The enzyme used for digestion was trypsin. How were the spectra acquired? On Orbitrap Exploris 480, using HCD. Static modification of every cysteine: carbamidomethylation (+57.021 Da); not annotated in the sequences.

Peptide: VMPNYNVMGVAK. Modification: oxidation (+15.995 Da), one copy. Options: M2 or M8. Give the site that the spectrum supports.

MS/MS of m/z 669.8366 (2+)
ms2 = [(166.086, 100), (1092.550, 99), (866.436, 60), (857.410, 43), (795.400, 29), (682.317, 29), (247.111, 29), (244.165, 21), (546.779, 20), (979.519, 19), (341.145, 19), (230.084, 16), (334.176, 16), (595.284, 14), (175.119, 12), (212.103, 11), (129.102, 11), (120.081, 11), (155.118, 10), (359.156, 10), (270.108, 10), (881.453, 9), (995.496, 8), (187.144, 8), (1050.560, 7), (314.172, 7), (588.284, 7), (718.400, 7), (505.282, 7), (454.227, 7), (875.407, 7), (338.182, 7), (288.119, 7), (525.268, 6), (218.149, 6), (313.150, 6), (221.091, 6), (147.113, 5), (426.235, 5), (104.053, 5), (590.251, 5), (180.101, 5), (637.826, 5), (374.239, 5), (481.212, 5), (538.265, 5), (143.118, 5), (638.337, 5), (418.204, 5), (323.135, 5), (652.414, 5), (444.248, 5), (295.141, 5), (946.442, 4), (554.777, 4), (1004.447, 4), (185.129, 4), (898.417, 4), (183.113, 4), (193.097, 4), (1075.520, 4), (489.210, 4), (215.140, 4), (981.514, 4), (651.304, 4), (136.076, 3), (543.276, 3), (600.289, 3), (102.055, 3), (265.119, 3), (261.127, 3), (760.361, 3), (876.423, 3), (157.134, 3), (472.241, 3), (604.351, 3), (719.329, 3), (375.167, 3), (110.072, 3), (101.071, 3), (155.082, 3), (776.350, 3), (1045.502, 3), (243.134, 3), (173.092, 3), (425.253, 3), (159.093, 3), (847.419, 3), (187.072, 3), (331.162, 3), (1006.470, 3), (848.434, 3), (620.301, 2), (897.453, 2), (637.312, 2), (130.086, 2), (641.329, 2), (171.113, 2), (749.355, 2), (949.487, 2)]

There is a fit between b2+ at 247.111, y10++ at 546.779 and y10+ at 1092.550 and M2, and none between b2+ at 247.111, y10++ at 546.779 and y10+ at 1092.550 and M8. Modification site M2, peptide VM[Oxidation]PNYNVMGVAK.

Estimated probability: 90%
Peak identities: {"y1+": 147.113, "y2+": 218.149, "y4+": 374.239, "y5+": 505.282, "y6+": 604.351, "y8+": 881.453, "y9+": 995.496, "y10+": 1092.550, "y10++": 546.779, "y11++": 620.301, "b2+": 247.111, "y1-H2O+": 129.102, "y1-NH3+": 130.086, "y10-NH3+": 1075.520, "y10-NH3++": 538.265, "b2-CH4SO+": 183.113, "internal PNY": 375.167, "internal PNYN": 489.210, "imm. M": 104.053, "imm. Y": 136.076}
Probable co-eluting peptide: EGTAIALSGAEYR (2+, m/z 669.34): y1+ 175.119, b2+ 187.072, b3+ 288.119, y2+ 338.182, b4+ 359.156, b5+ 472.241, b6+ 543.276, y5+ 595.284, y6+ 682.317, y7+ 795.400, y8+ 866.436, y9+ 979.519, y10+ 1050.560